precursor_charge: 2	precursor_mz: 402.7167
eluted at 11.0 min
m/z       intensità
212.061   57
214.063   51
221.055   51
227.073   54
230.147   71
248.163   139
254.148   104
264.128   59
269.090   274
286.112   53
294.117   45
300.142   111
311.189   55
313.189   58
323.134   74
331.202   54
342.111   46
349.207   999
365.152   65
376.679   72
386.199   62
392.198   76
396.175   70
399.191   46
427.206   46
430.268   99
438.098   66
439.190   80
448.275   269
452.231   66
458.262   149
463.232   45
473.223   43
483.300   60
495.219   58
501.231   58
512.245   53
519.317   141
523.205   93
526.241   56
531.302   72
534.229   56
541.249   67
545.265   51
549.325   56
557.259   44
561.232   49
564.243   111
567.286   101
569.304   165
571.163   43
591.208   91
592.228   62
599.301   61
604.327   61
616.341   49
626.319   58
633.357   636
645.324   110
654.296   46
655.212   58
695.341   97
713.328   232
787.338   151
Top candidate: GNNAVTTK (0.98)
Modified residues: none; Calculated monoisotopic mass: 803.4137 Da; Mass error: +6.4 ppm; Share of listed intensity explained: 45%; Bonds covered: 5 of 7; Observed mass: 803.419 Da
Marked peaks:
y3+	349.207
y6+	633.357
b3-NH3+	269.090
y4+	448.275
y5+	519.317
y2+	248.163
y4-H2O+	430.268
b5-NH3+	439.190
y2-H2O+	230.147
NAVT internal	386.199
y3-H2O+	331.202
b3+	286.112
y6-NH3+	616.341
b6+	557.259

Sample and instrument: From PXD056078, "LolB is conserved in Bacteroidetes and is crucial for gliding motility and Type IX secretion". The specimen is from Flavobacterium johnsoniae. The digestion used trypsin. The experiment used timsTOF Pro as its mass spectrometer.